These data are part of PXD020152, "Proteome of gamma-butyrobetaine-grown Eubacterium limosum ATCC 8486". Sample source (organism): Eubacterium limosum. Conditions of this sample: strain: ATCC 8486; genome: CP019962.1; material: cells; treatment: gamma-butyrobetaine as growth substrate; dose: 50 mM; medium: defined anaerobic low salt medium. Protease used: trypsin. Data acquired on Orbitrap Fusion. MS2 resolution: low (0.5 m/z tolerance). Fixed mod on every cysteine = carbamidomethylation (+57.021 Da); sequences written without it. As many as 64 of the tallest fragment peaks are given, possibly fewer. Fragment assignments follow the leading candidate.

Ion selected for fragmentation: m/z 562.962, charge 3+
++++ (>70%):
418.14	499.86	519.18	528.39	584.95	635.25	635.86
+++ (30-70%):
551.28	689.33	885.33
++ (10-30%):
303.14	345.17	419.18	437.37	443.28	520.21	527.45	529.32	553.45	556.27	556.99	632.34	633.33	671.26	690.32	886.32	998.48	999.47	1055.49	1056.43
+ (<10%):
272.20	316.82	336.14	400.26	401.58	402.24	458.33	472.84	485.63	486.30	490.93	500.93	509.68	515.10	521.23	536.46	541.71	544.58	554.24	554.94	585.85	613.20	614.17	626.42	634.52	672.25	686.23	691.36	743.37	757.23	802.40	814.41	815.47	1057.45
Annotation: y2 303.14, y5^2 316.82, y6^2 345.17, b5 400.26, y3 418.14, y3 13C 419.18, y8^2 437.37, b10^2 443.28, y9^2 472.84, b11^2 499.86, b6 515.10, y4 519.18, y4 13C 520.21, b12^2 528.39, prec-H2O^3 556.99, b13^2 584.95, b14-H2O^2 626.42, y5 632.34, y5 13C 633.33, b14^2 635.25, y6 689.33, y6 13C 690.32, b8 743.37, y7 802.40, b9 814.41, b10 885.33, b10 13C 886.32, b11 998.48, b11 13C 999.47, b12 1055.49, b12 13C 1056.43
Hits:
1. VGATADDIAAIGITN[Deamidated]QR (0.90)
2. VGATADDIAAIGITNQ[Deamidated]R (0.05)
The doubt is over which residue is modified.
Modifications: deamidation on N15
Monoisotopic mass: 1685.8584 Da
Intensity explained: 73%
Bonds covered: 10 of 16
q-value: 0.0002
Protein match: Glycerol kinase (glpK, A0AAC9W3D5)
Taxon: Eubacterium limosum
Observed mass: 1685.864 Da